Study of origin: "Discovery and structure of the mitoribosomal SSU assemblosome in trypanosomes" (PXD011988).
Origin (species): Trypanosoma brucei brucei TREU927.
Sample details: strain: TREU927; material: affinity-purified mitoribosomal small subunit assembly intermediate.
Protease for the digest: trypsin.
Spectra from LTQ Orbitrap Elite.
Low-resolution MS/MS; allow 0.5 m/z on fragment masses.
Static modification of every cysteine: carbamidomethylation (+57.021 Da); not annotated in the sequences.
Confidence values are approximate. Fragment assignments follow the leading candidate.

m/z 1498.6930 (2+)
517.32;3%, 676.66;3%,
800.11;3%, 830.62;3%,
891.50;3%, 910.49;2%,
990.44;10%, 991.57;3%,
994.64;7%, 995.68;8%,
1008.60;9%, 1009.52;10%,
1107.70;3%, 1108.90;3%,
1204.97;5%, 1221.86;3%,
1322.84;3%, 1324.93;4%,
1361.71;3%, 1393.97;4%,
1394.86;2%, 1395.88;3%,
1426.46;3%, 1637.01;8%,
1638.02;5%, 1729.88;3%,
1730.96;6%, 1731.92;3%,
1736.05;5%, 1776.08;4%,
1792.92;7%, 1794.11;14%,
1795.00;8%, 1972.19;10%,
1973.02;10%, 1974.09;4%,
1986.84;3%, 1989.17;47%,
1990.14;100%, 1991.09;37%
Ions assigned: 517.32 is b(4)-NH3, 891.50 is b(8)-H2O, 990.44 is b(9)-H2O, 994.64 is y(9), 1008.60 is b(9), 1107.70 is y(10), 1221.86 is y(11), 1322.84 is y(12), 1393.97 is y(13), 1394.86 is y(13) M+1, 1637.01 is y(15), 1638.02 is y(15) M+1, 1736.05 is y(16), 1792.92 is y(17), 1972.19 is y(19)-NH3, 1973.02 is y(19)-NH3 M+1, 1989.17 is y(19)
Candidate: ECMLCSAGVPVGVENATNLSNETTSDLK
Match confidence: 90%
Modified residues: only the fixed ones
Calculated mass: 2995.3573 Da
Explained intensity: 37%
Bond coverage: 9 of 27
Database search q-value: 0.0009
Taxon: Trypanosoma brucei